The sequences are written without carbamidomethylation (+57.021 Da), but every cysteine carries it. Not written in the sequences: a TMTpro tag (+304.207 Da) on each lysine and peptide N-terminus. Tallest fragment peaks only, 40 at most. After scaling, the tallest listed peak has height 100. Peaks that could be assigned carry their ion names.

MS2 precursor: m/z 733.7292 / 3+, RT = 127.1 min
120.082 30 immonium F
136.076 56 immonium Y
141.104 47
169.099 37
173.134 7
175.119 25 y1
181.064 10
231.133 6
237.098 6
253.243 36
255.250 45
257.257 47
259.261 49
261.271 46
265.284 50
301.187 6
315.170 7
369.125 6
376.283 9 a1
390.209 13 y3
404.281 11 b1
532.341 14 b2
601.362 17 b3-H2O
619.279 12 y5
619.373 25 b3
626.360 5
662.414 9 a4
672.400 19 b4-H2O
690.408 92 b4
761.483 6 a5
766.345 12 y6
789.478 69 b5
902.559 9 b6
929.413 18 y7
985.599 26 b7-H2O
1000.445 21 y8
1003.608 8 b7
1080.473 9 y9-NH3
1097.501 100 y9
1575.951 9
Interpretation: VQSAVITVPAYFNDSQR
Estimated probability: 99%
Monoisotopic mass: 2198.1656 Da; Intensity explained: 59%; Bond coverage: 14 of 16; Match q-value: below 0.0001

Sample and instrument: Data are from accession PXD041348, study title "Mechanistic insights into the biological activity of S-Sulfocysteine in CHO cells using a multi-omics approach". Source species: Cricetulus griseus. Conditions of this sample: run type: fraction series; strain: CHO-K1 GS; material: cells; extract: tryptic peptides, high pH reversed-phase fraction; fraction: fraction 3. Protease: trypsin. Instrument | timsTOF Pro.